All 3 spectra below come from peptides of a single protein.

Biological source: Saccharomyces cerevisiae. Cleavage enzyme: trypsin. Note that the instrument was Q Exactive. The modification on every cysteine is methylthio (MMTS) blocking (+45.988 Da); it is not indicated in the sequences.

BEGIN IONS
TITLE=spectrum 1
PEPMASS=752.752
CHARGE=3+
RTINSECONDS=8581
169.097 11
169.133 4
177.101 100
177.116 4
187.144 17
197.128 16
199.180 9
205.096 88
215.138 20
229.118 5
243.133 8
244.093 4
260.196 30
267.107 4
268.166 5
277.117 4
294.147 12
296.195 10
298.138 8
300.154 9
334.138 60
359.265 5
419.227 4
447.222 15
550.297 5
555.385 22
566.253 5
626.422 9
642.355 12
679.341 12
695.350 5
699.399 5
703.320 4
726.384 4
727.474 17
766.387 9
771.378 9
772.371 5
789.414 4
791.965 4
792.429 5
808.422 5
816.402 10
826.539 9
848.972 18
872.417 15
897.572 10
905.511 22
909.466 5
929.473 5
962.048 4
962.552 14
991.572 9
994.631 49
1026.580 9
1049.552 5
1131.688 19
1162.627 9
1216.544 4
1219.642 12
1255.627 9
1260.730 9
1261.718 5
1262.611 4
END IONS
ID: GFEIIDALHEHPAVTAPVVLK
Confidence: 99%
Peak assignments:
169.097 → PA internal
169.133 → PV-CO internal
177.101 → a2
197.128 → PV internal
205.096 → b2
215.138 → EI-CO internal
229.118 → ID internal
243.133 → EI internal
260.196 → y2
267.107 → HE internal
268.166 → PAV internal
277.117 → FE internal
296.195 → PVV internal
300.154 → IDA internal
334.138 → b3
359.265 → y3
419.227 → a4
447.222 → b4
555.385 → y5
626.422 → y6
699.399 → y13^2+
727.474 → y7
826.539 → y8
848.972 → y16^2+
897.572 → y9
905.511 → y17^2+
962.048 → y18^2+
994.631 → y10
1026.580 → y19^2+
1131.688 → y11
1260.730 → y12
1262.611 → b11

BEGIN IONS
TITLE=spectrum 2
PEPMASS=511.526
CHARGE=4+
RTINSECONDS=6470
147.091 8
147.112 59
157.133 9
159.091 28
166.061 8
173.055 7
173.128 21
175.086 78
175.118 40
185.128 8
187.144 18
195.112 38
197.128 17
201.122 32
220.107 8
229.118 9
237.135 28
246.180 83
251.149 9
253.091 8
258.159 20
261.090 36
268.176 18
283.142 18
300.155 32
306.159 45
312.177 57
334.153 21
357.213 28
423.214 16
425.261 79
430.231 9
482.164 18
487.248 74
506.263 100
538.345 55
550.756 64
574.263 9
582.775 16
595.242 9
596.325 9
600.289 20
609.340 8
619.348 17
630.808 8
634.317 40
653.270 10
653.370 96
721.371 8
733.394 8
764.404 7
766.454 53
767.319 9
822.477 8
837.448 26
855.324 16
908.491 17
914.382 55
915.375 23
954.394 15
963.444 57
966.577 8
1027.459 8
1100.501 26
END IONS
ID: KRPYQQEM(+15.99)SLLDILHR
Confidence: 99%
Peak assignments:
175.118 → y1
268.176 → b2-NH3
312.177 → y2
425.261 → y3
538.345 → y4
574.263 → b9-NH3^2+
582.775 → b9^2+
630.808 → b10-NH3^2+
653.370 → y5
766.454 → y6
966.577 → y8

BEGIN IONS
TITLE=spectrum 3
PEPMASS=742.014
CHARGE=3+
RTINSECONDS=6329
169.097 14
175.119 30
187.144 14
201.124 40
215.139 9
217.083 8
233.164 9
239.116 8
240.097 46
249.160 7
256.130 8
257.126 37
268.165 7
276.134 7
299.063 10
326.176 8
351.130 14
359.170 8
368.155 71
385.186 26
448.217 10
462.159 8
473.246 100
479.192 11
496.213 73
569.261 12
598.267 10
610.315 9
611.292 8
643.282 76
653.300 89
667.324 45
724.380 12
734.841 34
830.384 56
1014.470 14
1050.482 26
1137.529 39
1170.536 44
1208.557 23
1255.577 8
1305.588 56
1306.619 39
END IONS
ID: (-17.03)-QQQQFLYPASGYYGHPSNR
Confidence: 99%
Peak assignments:
169.097 → PA internal
175.119 → y1
240.097 → b2
256.130 → PAS internal
257.126 → QQ internal
276.134 → QF internal
351.130 → b3-NH3
359.170 → y3-NH3
368.155 → b3
473.246 → y4
479.192 → b4-NH3
496.213 → b4
569.261 → y10^2+
610.315 → y5
643.282 → b5
653.300 → y12^2+
667.324 → y6
734.841 → y13^2+
830.384 → y7
1050.482 → y9
1137.529 → y10
1208.557 → y11
1305.588 → y12

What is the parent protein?
Transcriptional regulatory protein SIN3 (SIN3, P22579).